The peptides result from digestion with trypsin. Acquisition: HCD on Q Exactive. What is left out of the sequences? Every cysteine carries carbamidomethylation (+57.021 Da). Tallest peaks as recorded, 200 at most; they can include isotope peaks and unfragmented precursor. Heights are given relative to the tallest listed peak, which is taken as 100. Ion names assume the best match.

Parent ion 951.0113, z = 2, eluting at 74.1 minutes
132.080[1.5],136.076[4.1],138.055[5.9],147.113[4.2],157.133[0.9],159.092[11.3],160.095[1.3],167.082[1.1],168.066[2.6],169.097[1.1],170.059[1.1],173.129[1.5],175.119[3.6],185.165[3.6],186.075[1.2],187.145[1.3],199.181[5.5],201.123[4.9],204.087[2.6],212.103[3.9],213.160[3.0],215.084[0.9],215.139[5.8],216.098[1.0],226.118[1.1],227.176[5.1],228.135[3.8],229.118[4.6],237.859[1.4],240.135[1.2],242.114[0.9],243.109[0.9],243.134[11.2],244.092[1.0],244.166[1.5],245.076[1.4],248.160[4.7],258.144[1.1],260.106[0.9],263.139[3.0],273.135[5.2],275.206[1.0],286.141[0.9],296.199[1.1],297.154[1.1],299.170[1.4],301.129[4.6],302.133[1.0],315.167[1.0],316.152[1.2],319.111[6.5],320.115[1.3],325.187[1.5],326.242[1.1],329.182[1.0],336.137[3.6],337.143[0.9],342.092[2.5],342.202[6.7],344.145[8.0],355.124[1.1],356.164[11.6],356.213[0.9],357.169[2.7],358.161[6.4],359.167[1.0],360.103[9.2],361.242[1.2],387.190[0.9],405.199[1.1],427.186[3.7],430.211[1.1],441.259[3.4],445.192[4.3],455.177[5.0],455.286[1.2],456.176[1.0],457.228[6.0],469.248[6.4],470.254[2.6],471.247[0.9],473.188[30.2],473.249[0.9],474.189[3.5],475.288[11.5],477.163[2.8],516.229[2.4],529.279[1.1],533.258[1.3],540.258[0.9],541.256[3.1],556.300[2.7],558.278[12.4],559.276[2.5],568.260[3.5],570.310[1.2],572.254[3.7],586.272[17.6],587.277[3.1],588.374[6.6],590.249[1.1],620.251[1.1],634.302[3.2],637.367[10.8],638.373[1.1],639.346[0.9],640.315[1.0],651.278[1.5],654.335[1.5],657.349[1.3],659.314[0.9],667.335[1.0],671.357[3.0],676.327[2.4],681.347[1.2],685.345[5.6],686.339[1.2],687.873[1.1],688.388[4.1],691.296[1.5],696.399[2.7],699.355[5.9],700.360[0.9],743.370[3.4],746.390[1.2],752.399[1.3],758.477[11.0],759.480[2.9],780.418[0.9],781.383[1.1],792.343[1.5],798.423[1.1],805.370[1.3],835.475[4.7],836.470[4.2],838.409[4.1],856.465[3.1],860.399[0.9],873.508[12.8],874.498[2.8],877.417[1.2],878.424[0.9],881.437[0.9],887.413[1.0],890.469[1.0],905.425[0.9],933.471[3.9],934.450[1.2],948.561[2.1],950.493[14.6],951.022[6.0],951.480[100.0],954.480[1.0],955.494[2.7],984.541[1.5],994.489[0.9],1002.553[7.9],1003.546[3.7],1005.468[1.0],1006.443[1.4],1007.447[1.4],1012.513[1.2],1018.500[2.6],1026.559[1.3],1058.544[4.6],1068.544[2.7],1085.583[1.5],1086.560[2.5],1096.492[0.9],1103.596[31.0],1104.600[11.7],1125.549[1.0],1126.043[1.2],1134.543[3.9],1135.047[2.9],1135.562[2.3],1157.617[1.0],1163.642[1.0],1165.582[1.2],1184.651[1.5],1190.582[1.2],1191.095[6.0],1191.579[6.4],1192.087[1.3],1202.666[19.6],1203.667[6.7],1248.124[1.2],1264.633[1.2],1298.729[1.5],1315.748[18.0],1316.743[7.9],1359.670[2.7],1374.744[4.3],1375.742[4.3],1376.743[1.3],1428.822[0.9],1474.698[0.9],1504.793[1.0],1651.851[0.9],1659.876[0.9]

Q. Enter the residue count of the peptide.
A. 17 amino acid residues.

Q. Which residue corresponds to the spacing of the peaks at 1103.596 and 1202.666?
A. Here the gap is 99.070, a match for valine (V) with its residue mass of 99.068.

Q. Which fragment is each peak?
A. 147.113 y(1); 248.160 y(2); 361.242 y(3); 475.288 y(4); 588.374 y(5); 758.477 y(7); 873.508 y(8); 1002.553 y(9); 1103.596 y(10); 1202.666 y(11); 1315.748 y(12); 1428.822 y(13); 243.134 b(2); 358.161 b(3); 473.188 b(4); 586.272 b(5); 699.355 b(6); 798.423 b(7); 984.541 y(9)-H2O; 1085.583 y(10)-H2O; 1086.560 y(10)-NH3; 1184.651 y(11)-H2O; 1298.729 y(12)-NH3; 455.177 b(4)-H2O; 568.260 b(5)-H2O; 681.347 b(6)-H2O; 780.418 b(7)-H2O; 215.139 a(2); 445.192 a(4); 558.278 a(5); 671.357 a(6); 173.129 VT-CO internal; 185.165 LV-CO internal; 199.181 IL-CO internal; 201.123 VT internal; 213.160 LV internal; 227.176 IL internal; 228.135 IN internal; 229.118 DI internal; 245.076 ED internal; 286.141 N(deam)GI internal; 326.242 ILV internal; 329.182 NLT internal; 342.092 EDD-H2O internal; 342.202 DIL internal; 344.145 DDI internal; 360.103 EDD internal; 457.228 DDIL internal; 359.167 b(3) 13C; 456.176 b(4)-H2O 13C; 474.189 b(4) 13C; 587.277 b(5) 13C; 700.360 b(6) 13C; 759.480 y(7) 13C; 1104.600 y(10) 13C; 1203.667 y(11) 13C; 1316.743 y(12) 13C

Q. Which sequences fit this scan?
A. IEDDILVTEN(deam)GIINLTK (prob. 99%)

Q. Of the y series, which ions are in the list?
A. y1, y2, y3, y4, y5, y7, y8, y9, y10, y11, y12 and y13.

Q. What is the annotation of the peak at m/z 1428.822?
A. m/z 1428.822 = y(13); the last 13 residues (ILVTENGIINLTK), charge 1+.

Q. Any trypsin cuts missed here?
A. None were missed.